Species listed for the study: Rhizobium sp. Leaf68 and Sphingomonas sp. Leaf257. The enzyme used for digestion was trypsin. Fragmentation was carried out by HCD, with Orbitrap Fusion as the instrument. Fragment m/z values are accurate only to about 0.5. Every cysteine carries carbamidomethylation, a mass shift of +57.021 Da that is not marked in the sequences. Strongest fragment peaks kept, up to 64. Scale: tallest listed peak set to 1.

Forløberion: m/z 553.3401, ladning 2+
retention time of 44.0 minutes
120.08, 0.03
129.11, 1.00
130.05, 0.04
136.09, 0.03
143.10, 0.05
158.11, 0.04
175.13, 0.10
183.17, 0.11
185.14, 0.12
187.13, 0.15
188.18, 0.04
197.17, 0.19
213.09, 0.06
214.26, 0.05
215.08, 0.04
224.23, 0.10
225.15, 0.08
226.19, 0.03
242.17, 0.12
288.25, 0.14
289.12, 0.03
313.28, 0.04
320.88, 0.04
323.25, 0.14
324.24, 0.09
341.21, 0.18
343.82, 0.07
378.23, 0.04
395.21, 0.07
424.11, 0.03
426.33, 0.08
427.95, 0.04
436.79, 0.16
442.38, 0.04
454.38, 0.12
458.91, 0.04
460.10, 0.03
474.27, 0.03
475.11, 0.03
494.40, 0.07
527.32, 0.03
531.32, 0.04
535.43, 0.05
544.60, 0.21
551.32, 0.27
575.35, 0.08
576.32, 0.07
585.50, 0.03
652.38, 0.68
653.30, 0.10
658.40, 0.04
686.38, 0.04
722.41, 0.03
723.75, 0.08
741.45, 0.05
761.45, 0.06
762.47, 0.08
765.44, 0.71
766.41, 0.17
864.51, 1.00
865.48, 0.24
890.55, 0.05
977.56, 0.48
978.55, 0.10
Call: KLVITGVGYR
Confidence: 99%
Elemental formula: C51H88N14O13 | Theoretical neutral mass: 1104.6655 Da | Precursor error: +0.1 ppm | Share of listed intensity explained: 59% | Source protein: Large ribosomal subunit protein uL6 (rplF, A0A147ITQ4) | Position in protein: 86-95 | Residues the ladder does not order: G8-Y9
Fragment annotation:
120.08, 0.03 [?]
129.11, 1.00 [?]
130.05, 0.04 [?]
136.09, 0.03 [immonium Y]
143.10, 0.05 [?]
158.11, 0.04 [y1-NH3]
175.13, 0.10 [y1]
183.17, 0.11 [?]
185.14, 0.12 [?]
187.13, 0.15 [?]
188.18, 0.04 [?]
197.17, 0.19 [?]
213.09, 0.06 [?]
214.26, 0.05 [?]
215.08, 0.04 [?]
224.23, 0.10 [b2-H2O]
225.15, 0.08 [?]
226.19, 0.03 [?]
242.17, 0.12 [b2]
288.25, 0.14 [?]
289.12, 0.03 [?]
313.28, 0.04 [a3]
320.88, 0.04 [?]
323.25, 0.14 [b3-H2O]
324.24, 0.09 [?]
341.21, 0.18 [b3]
343.82, 0.07 [?]
378.23, 0.04 [y3-NH3]
395.21, 0.07 [y3]
424.11, 0.03 [?]
426.33, 0.08 [a4]
427.95, 0.04 [?]
436.79, 0.16 [?]
442.38, 0.04 [?]
454.38, 0.12 [b4]
458.91, 0.04 [?]
460.10, 0.03 [?]
474.27, 0.03 [?]
475.11, 0.03 [?]
494.40, 0.07 [y4]
527.32, 0.03 [?]
531.32, 0.04 [?]
535.43, 0.05 [?]
544.60, 0.21 [prec-H2O^2+]
551.32, 0.27 [y5]
575.35, 0.08 [?]
576.32, 0.07 [?]
585.50, 0.03 [?]
652.38, 0.68 [y6]
653.30, 0.10 [y6 13C]
658.40, 0.04 [?]
686.38, 0.04 [?]
722.41, 0.03 [?]
723.75, 0.08 [?]
741.45, 0.05 [?]
761.45, 0.06 [?]
762.47, 0.08 [?]
765.44, 0.71 [y7]
766.41, 0.17 [y7 13C]
864.51, 1.00 [y8]
865.48, 0.24 [y8 13C]
890.55, 0.05 [?]
977.56, 0.48 [y9]
978.55, 0.10 [y9 13C]